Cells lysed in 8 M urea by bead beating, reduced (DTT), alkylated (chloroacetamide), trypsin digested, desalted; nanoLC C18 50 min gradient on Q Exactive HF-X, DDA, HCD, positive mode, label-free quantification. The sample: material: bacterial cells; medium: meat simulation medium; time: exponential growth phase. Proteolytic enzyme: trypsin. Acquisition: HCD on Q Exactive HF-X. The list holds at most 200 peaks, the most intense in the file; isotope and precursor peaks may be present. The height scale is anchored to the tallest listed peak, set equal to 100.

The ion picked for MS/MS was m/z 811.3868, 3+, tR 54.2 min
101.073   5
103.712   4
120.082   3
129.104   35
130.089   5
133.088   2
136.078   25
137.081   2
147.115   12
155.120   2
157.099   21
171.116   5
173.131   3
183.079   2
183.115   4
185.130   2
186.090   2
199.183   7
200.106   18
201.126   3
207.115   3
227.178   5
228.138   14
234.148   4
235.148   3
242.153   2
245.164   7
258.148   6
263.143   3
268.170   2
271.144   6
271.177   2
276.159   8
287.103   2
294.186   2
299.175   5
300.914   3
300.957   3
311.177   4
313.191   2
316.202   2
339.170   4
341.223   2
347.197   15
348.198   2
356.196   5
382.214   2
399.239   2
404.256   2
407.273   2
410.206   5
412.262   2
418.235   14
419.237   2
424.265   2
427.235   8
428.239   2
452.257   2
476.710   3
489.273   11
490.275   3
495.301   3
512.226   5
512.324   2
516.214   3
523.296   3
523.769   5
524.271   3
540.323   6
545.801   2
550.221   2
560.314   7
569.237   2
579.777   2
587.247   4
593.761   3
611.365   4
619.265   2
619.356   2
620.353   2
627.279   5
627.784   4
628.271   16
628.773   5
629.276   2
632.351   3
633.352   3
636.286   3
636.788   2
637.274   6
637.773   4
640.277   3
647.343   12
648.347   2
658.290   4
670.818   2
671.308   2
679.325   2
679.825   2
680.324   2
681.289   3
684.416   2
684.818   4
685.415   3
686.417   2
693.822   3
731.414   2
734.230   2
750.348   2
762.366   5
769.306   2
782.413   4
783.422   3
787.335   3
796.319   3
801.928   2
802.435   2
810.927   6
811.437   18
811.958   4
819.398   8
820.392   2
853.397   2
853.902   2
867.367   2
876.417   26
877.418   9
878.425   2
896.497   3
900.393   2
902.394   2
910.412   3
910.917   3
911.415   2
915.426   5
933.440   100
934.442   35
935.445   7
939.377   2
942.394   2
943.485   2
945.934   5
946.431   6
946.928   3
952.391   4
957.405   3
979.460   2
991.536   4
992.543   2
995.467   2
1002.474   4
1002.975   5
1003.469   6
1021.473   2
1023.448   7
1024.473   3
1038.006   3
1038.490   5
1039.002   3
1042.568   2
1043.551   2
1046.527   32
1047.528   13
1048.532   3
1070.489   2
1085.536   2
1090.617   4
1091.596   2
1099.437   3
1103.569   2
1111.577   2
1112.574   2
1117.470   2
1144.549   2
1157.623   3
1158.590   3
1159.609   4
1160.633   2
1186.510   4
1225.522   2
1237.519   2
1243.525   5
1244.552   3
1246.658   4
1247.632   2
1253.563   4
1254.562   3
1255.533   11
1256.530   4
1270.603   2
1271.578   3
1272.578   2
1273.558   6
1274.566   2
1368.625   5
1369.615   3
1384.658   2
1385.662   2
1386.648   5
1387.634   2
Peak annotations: 101.073: immonium Q, 129.104: a2, 130.089: y1-NH3, 136.078: immonium Y, 137.081: immonium Y isotope, 147.115: y1, 157.099: b2, 171.116: int(VA), 173.131: int(SI-CO), 183.115: int(SI-H2O), 185.130: int(AL), 199.183: int(II-CO), 200.106: int(AQ), 201.126: int(SI), 227.178: int(II), 228.138: b3, 258.148: y2-H2O, 271.144: int(AQA), 276.159: y2, 287.103: int(GGGD), 299.175: int(VAQ), 313.191: int(QAL), 339.170: b4-NH3, 341.223: int(IIGG), 347.197: y3, 348.198: y3 isotope, 356.196: b4, 399.239: a5, 410.206: b5-NH3, 418.235: y4, 419.237: y4 isotope, 427.235: b5, 428.239: b5 isotope, 489.273: y5, 490.275: y5 isotope, 512.324: a6, 523.296: b6-NH3, 523.769: y12(2+), 524.271: y12(2+) isotope, 540.323: b6, 560.314: y6, 611.365: b7, 647.343: y7, 648.347: y7 isotope, 750.348: b8, 762.366: y8, 819.398: y9, 876.417: y10, 877.418: y10 isotope, 878.425: y10 2nd isotope, 902.394: y19-H2O(2+), 915.426: y11-H2O, 933.440: y11, 934.442: y11 isotope, 935.445: y11 2nd isotope, 1023.448: b11, 1046.527: y12, 1047.528: y12 isotope, 1048.532: y12 2nd isotope, 1159.609: y13, 1186.510: b12, 1255.533: b13-H2O, 1256.530: b13-H2O isotope, 1368.625: b14-H2O
Proposed peptides: {"GVAQALADSDAYSIIGGGDSAAAAEK plus an aluminium ion in place of three protons (+23.958 Da), site not determined": "90%"}
Neutral mass: 2431.139 Da